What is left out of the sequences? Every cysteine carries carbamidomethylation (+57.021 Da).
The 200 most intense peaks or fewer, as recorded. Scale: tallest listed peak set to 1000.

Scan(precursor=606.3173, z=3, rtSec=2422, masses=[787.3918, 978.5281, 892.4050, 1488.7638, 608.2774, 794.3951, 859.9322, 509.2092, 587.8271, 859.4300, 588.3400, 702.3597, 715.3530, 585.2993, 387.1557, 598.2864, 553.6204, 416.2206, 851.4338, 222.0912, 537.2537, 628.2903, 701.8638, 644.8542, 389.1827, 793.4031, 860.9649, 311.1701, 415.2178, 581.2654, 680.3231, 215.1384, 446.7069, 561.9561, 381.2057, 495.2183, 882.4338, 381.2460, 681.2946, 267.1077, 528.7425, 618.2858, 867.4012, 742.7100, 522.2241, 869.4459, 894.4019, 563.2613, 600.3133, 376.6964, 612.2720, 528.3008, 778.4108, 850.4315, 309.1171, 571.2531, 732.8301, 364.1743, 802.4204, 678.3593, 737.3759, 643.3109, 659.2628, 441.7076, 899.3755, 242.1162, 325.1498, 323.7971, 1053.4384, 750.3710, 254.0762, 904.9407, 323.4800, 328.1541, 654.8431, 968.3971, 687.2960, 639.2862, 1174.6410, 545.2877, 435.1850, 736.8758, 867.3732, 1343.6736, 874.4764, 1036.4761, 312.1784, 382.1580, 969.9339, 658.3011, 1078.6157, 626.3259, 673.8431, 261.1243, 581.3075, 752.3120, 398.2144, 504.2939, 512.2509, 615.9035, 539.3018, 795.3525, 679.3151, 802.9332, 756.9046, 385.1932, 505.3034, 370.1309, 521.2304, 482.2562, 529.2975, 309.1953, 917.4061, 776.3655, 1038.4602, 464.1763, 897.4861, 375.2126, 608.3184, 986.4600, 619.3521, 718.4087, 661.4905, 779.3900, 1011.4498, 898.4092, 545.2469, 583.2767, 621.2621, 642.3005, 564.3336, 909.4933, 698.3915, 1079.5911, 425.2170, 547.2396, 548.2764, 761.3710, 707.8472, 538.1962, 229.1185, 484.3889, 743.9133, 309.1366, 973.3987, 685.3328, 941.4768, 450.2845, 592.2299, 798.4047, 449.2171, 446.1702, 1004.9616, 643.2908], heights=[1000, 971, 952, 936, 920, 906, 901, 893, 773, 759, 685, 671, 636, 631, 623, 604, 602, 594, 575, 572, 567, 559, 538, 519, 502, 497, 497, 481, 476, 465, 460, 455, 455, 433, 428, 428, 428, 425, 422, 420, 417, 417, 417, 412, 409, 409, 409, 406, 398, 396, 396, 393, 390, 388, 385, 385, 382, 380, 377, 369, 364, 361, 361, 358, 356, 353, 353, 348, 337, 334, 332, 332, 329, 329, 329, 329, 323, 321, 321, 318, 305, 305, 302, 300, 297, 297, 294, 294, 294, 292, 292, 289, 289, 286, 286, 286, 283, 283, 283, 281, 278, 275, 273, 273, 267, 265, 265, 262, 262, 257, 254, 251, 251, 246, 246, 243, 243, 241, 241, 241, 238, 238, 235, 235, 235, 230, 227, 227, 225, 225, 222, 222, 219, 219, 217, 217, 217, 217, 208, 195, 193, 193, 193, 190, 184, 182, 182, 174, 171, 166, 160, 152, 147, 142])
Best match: VDLSNNPVAIEHIHMK - 99%
Theoretical neutral mass: 1815.9302 Da
Precursor mass error: -0.0 ppm
Bonds covered: 9 of 15
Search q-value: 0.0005
Precursor neutral mass: 1815.930 Da
Peak annotations: {"261.1243": "y2-NH3", "389.1827": "y6-NH3^2", "415.2178": "b4", "528.3008": "y4", "539.3018": "y9^2", "587.8271": "y10^2", "600.3133": "p-H2O^3", "643.3109": "b6", "644.8542": "y11^2", "701.8638": "b13^2", "702.3597": "b13^2 M+1", "736.8758": "y13-NH3^2", "737.3759": "y13-NH3^2 M+1", "793.4031": "y14-NH3^2", "794.3951": "y6", "850.4315": "y15-H2O^2", "859.4300": "y15^2", "859.9322": "y15^2 M+1", "978.5281": "y8", "1174.6410": "y10"}

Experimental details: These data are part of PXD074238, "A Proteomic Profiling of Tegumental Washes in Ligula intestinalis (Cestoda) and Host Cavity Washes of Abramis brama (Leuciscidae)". Sample conditions: extract: PBS wash with protease inhibitors. Digestion of the proteins employed trypsin. Analysis was carried out on timsTOF Pro.